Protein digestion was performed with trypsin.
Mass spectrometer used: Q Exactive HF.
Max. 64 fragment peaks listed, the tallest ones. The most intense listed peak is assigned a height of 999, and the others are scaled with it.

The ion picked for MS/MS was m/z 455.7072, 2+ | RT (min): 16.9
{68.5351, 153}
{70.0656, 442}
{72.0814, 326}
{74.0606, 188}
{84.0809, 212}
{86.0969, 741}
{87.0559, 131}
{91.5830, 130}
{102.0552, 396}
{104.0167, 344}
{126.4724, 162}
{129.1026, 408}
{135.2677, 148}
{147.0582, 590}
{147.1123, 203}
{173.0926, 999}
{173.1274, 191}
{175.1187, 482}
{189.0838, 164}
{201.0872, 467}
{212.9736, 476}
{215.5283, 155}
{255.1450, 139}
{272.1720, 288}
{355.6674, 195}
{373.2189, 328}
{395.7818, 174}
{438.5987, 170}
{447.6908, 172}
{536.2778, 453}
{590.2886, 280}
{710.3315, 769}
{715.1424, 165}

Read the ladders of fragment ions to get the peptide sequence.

Converting the precursor at m/z 455.7072 (2+) to neutral mass gives 909.400 Da.

With water plus a proton (19.018) as the starting point, the y ladder from the C-terminus reads:
y1 175.1187: +156.1009 = R
y2 272.1720: +97.0533 = P
y3 373.2189: +101.0469 = T
y4 536.2778: +163.0589 = Y
y5 710.3315: +174.0537 = C(+71.04)
MH+ minus the last y ion: 200.08 = a gap consistent with A + E

That gives {200.08}C[Propionamide]YTPR; these steps do not settle the rest.

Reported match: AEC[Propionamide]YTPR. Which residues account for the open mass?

AE weighs 200.080, for the gap of 200.08.
The whole peptide comes to 909.401 Da, against 909.400 measured.

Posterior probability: 99%
Peaks accounted for: 70.07 immonium P, 74.06 immonium T, 102.06 immonium E, 173.09 a2, 175.12 y1, 201.09 b2, 255.15 y2-NH3, 272.17 y2, 355.67 y5++, 373.22 y3, 536.28 y4, 710.33 y5